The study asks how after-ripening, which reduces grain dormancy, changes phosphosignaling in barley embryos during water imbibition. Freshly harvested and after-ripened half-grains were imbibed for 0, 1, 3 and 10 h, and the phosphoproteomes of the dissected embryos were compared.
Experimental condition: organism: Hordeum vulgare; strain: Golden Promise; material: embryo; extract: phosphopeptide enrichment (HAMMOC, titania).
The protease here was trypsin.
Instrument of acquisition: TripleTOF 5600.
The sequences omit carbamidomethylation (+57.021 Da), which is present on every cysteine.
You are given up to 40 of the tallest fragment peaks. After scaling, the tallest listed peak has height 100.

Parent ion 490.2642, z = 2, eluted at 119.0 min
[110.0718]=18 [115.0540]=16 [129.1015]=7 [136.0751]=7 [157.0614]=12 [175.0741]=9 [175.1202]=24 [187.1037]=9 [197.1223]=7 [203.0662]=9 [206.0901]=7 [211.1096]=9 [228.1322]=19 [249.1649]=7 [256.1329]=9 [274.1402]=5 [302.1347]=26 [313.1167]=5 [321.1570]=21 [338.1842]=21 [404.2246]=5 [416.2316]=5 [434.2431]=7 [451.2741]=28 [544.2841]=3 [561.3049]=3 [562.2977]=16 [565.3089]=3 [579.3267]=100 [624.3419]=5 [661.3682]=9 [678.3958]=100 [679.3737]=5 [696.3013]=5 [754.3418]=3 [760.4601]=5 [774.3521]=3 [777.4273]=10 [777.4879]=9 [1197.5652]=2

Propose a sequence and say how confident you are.
- SDVVQLYR (99%)

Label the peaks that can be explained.
136.0751 Y immonium; 175.0741 a2; 175.1202 y1; 203.0662 b2; 274.1402 a3; 302.1347 b3; 321.1570 y2-NH3; 338.1842 y2; 434.2431 y3-NH3; 451.2741 y3; 562.2977 y4-NH3; 579.3267 y4; 624.3419 b6-H2O; 661.3682 y5-NH3; 678.3958 y5